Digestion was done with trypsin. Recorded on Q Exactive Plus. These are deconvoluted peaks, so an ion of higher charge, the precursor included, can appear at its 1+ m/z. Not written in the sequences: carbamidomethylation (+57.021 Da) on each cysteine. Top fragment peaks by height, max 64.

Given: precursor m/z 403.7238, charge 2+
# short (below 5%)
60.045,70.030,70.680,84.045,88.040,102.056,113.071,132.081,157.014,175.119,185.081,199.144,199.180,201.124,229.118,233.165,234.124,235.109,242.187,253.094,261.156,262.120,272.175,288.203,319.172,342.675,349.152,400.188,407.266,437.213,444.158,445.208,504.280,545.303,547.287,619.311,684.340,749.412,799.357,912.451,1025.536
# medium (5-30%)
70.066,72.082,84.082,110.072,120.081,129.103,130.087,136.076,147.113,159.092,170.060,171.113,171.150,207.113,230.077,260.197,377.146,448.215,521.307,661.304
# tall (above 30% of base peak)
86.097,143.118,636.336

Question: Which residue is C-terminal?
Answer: Lysine, written K.

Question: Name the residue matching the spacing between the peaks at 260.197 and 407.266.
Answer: Gap 147.069: phenylalanine (F), residue mass 147.068.

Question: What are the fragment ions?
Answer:
- y1, 147.113
- y2, 260.197
- y3, 407.266
- y4, 521.307
- y4++, 261.156
- y5, 636.336
- b2, 171.113
- y1-H2O, 129.103
- y1-NH3, 130.087
- y2-H2O, 242.187
- y4-NH3, 504.280
- y5-NH3, 619.311
- a2, 143.118
- int LD-CO, 201.124
- int LD, 229.118
- int DN, 230.077
- int NF-CO, 234.124
- int NF, 262.120
- int DNF, 377.146
- imm. K-NH3, 84.082
- imm. L/I, 86.097
- imm. D, 88.040
- imm. F, 120.081

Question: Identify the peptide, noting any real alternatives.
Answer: GLDNFIK
Reliability: very high
Other possibilities: nothing close

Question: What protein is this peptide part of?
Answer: Glycosyltransferase (HWQ14_12985, A0A7H8UFG2), residues 234 to 240.

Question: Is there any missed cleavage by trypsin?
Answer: None were missed.

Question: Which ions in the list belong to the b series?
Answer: b2.